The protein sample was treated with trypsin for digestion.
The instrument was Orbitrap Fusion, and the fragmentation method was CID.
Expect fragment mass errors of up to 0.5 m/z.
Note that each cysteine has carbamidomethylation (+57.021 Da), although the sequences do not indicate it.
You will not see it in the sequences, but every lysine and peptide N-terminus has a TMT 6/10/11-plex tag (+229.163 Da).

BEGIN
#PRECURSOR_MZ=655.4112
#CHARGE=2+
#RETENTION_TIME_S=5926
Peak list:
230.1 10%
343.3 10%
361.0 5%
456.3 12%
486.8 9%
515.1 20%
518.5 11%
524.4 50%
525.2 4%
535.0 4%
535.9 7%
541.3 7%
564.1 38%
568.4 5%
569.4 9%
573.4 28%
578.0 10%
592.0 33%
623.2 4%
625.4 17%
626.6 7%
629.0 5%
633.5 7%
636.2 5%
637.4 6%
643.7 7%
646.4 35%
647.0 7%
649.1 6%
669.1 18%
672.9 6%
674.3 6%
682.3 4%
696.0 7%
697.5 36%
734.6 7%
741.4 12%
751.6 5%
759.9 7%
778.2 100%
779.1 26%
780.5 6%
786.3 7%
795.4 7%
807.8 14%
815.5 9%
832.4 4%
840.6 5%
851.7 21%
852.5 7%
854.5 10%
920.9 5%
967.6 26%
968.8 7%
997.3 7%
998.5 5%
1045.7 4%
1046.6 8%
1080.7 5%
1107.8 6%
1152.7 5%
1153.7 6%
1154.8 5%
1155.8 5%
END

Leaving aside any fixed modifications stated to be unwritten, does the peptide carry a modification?
No, none to report.

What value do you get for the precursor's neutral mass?
The expression (m/z − 1.00728) × 2 evaluates to 1308.808 Da.

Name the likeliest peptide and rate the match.
ILISLATGHR (prob. 0.99)

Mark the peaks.
541.3: y5; 741.4: y7; 854.5: y8; 967.6: y9; 343.3: b1; 456.3: b2; 569.4: b3; 840.6: b6; 637.4: y6-NH3; 751.6: b5-H2O; 1107.8: a9; 646.4: parent-H2O(2+)

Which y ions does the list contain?
y5, y7, y8 and y9.